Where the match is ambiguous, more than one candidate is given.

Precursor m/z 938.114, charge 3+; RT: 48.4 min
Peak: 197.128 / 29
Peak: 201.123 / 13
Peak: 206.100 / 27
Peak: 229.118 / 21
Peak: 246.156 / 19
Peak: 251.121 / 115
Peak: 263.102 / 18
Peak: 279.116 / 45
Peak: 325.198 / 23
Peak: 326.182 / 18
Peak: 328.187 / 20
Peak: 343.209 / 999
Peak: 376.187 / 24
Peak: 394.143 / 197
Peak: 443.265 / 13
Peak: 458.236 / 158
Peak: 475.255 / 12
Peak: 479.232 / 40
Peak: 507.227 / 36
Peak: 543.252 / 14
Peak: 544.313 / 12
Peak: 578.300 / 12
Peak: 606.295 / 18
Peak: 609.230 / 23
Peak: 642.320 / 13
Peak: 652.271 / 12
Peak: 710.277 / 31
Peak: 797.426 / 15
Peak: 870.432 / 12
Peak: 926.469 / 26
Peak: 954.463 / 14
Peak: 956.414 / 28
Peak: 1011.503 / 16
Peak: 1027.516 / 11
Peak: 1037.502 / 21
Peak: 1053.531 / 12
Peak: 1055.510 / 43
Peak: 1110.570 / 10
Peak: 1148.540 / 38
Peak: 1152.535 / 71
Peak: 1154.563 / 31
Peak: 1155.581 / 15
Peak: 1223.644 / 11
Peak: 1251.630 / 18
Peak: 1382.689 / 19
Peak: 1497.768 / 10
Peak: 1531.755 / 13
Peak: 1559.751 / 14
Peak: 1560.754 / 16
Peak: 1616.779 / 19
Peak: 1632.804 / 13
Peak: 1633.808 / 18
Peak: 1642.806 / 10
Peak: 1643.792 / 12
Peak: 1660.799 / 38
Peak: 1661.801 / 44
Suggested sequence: MFDLVEEQRPNSLTPVFVTC(+47.98)DPAR
Confidence: 0.90
Calculated monoisotopic mass: 2811.3208 Da | Intensity explained: 86% | Backbone bonds with an ion: 13 of 23 | Source protein: Cytochrome c oxidase-like protein (CTHT_0014210, G0S1N2) | Taxon: Chaetomium thermophilum | Measured neutral mass: 2811.320 Da | Order taken from the database: M1-F2, E6-R9, P10-L13, P15-V16, F17-V18, A23-R24
Interpreted peaks:
  197.128 PV internal
  201.123 SL internal
  229.118 DL internal
  246.156 y2
  251.121 a2
  263.102 FD internal
  279.116 b2
  325.198 y3-H2O
  326.182 y3-NH3
  328.187 DLV internal
  343.209 y3
  376.187 FDL internal
  394.143 b3
  443.265 PVFV internal
  458.236 y4
  475.255 FDLV internal
  479.232 a4
  507.227 b4
  543.252 EEQR internal
  544.313 PVFVT internal
  578.300 a5
  606.295 b5
  609.230 y5
  710.277 y6
  870.432 b15-H2O(2+)
  956.414 y8
  1148.540 b9
  1152.535 y10
  1531.755 a13
  1559.751 b13
  1560.754 b13+i
  1632.804 a14
  1633.808 a14+i
  1660.799 b14
  1661.801 b14+i

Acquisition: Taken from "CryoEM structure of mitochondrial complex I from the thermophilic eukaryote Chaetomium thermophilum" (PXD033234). Sample: Thermochaetoides thermophila. The enzyme used for digestion was trypsin. Recorded with HCD fragmentation (instrument: Orbitrap Fusion Lumos).